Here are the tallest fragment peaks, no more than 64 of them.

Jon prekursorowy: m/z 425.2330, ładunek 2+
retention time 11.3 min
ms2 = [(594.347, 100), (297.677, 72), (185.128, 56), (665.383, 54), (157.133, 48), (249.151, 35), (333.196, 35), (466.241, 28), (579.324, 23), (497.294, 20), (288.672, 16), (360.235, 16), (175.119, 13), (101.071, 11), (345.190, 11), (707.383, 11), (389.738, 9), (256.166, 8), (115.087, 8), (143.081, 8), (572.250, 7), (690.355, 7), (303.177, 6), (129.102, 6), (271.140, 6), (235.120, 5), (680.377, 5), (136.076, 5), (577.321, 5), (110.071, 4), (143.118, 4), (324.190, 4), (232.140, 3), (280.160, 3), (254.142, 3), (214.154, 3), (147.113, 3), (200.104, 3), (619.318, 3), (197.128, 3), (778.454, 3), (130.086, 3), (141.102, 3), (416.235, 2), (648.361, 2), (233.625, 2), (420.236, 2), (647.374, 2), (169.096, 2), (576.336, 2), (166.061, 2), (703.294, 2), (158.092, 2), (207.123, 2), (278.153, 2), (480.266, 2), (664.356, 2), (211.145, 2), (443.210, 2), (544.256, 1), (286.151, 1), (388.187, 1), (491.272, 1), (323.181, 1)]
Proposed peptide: AAQIYAGR - 99%
Molecular formula: C37H60N12O11; Calculated monoisotopic mass: 848.4505 Da; Precursor mass error: +1.2 ppm; Explained intensity: 19%; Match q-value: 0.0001; From protein: Tetratricopeptide TPR_2 repeat protein (Amuc_1240, B2URI0); Residues: 493-500; Organism: Akkermansia muciniphila
Annotated peaks:
- imm. Q, 101.071
- a2, 115.087
- imm. Y, 136.076
- b2, 143.081
- y1-NH3, 158.092
- y1, 175.119
- y2, 232.140
- y4++, 233.625
- b3, 271.140
- y3-NH3, 286.151
- y3, 303.177
- y4, 466.241
- y5, 579.324
- y6-NH3, 690.355
- y6, 707.383

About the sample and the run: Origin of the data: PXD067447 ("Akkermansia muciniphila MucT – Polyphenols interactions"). Biological source: Akkermansia muciniphila ATCC BAA-835. Proteolytic enzyme: trypsin. Mass spectrometer Orbitrap Exploris 480, fragmentation HCD.